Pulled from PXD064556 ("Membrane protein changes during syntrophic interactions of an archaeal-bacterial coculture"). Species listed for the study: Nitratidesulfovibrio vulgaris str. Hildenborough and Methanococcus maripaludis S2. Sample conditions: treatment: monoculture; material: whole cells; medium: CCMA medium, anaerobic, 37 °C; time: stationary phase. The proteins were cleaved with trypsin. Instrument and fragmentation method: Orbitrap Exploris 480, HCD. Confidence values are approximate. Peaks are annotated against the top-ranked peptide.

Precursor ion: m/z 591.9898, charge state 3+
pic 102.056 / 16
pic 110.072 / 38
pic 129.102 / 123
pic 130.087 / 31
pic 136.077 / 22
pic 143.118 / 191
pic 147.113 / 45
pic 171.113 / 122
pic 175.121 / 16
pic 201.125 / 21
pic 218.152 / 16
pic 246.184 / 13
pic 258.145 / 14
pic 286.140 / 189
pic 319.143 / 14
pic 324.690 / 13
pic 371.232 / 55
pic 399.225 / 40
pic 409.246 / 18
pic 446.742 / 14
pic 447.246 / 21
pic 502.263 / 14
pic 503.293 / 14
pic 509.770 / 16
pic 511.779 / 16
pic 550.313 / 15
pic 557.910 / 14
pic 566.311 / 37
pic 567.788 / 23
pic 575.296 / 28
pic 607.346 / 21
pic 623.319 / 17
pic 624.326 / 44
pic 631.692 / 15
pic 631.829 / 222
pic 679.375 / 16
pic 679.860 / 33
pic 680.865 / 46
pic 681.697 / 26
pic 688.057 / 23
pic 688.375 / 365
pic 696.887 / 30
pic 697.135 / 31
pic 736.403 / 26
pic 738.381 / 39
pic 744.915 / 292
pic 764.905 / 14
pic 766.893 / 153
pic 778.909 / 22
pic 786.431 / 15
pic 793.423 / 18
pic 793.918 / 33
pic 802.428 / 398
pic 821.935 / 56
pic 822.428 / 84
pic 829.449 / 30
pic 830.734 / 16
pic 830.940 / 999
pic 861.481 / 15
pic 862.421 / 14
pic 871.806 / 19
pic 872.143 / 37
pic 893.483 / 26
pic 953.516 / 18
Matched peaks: 147.113 (y1 +K); 218.152 (y2 +A); 503.293 (y4 +RE); 862.421 (y7 +ETE); 509.770 (y8++ +R); 566.311 (y9++ +L); 631.829 (y10++ +M); 688.375 (y11++ +I); 744.915 (y12++ +L); 802.428 (y13++ +D); 830.940 (y14++ +G); 171.113 (b2 +LG); 286.140 (b3 +D); 399.225 (b4 +L); 778.909 (b13++); 129.102 (y1-H2O); 130.087 (y1-NH3); 201.125 (y2-NH3); 623.319 (y10-NH3++); 679.860 (y11-NH3++); 736.403 (y12-NH3++); 793.423 (y13-H2O++); 793.918 (y13-NH3++); 821.935 (y14-H2O++); 822.428 (y14-NH3++); 143.118 (a2); 258.145 (a3); 371.232 (a4); 102.056 (imm E)
Peptide call: LGDLIMLRETEREAK (prob. 99%)
Mods: none
Chemical formula: C75H132N22O25S
Error: +1.2 ppm
Share of listed intensity explained: 79%
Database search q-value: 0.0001
Protein match: Small ribosomal subunit protein eS28 (rps28e, Q6LZI8)
Protein positions: 55-69
Organism: Methanococcus maripaludis